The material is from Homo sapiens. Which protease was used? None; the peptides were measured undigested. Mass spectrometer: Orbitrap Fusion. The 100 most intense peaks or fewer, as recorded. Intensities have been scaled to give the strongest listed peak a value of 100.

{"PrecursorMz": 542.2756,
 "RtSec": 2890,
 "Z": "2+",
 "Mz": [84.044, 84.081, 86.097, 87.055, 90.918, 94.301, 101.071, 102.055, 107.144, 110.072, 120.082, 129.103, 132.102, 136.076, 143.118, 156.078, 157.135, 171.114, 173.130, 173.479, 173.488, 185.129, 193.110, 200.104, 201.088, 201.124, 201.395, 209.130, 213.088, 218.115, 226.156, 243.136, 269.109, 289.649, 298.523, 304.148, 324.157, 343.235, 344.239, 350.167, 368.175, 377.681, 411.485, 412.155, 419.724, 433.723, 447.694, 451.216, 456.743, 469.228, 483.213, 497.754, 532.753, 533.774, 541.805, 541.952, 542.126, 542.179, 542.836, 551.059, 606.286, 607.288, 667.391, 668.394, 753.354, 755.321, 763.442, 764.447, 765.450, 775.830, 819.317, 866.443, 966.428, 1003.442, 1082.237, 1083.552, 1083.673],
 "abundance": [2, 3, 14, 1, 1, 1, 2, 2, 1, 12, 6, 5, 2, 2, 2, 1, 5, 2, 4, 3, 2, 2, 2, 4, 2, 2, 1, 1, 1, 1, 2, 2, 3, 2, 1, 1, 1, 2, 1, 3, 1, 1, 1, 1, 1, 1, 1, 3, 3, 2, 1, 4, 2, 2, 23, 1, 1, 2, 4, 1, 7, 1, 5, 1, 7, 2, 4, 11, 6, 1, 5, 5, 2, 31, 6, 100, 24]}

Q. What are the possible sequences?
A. HMVTHFIQA [0.99]

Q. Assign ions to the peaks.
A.
218.12 → y2
269.11 → b2
368.18 → b3
469.23 → b4
606.29 → b5
753.35 → b6
866.44 → b7
433.72 → b7 2+
497.75 → b8 2+
200.10 → y2-H2O
201.09 → y2-NH3
350.17 → b3-H2O
451.22 → b4-H2O
1083.55 → parent
84.04 → imm Q-NH3
86.10 → imm L/I
101.07 → imm Q
110.07 → imm H
120.08 → imm F
607.29 → b5 isotope

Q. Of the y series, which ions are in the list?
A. y2.